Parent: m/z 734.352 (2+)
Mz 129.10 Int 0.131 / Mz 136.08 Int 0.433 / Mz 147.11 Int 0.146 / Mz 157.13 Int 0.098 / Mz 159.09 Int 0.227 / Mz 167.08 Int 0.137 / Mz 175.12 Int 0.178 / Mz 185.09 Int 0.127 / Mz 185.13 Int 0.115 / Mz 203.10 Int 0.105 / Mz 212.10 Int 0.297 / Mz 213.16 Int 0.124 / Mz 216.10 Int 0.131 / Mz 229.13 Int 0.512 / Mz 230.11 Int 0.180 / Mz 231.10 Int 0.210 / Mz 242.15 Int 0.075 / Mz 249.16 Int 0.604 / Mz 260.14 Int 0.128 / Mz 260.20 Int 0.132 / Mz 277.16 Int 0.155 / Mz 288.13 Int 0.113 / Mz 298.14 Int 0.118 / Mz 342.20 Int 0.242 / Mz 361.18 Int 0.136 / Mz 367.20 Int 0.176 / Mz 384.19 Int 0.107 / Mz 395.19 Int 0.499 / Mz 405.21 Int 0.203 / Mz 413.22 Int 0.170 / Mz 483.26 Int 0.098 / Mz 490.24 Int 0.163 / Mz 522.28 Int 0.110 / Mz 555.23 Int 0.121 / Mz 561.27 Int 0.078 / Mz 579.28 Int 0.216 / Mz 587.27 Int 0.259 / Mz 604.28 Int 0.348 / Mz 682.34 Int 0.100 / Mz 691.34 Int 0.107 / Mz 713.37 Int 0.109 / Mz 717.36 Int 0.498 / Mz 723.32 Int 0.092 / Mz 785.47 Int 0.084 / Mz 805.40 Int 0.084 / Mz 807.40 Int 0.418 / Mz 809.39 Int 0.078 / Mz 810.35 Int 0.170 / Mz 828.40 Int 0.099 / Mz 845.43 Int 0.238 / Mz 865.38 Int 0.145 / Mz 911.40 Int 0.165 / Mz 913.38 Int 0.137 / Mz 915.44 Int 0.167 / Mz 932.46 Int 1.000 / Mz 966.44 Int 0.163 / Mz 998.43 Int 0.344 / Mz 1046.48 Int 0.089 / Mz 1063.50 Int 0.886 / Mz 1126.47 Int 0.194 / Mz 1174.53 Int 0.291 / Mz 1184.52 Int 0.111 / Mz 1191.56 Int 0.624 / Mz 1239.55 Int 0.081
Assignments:
y1 175.12
y4 490.24
y5 604.28
y6 717.36
y7 845.43
y8 932.46
y9 1063.50
y10 1191.56
b2 277.16
b3 405.21
y7-17 828.40
y8-17 915.44
y9-17 1046.48
y10-17 1174.53
a2 249.16
int SQ 216.10
int IQ 242.15
imm Y 136.08
Best candidate: YIQMSQLNSNNR
Posterior probability: 0.99
Formula: C60H98N20O21S
Monoisotopic mass: 1466.6936 Da
Cleavages seen: 8 of 11
Stretches of unproven order: Y1-I2, S9-N11

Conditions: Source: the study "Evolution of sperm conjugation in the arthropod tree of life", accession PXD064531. Recorded for this sample: organism: Cuerna striata; material: spermatostyles (pooled from several males); extract: SDS-PAGE gel slice, in-gel tryptic digest; fraction: gel slice 2. Proteins were proteolysed with trypsin. Acquisition was done on Orbitrap Fusion Lumos.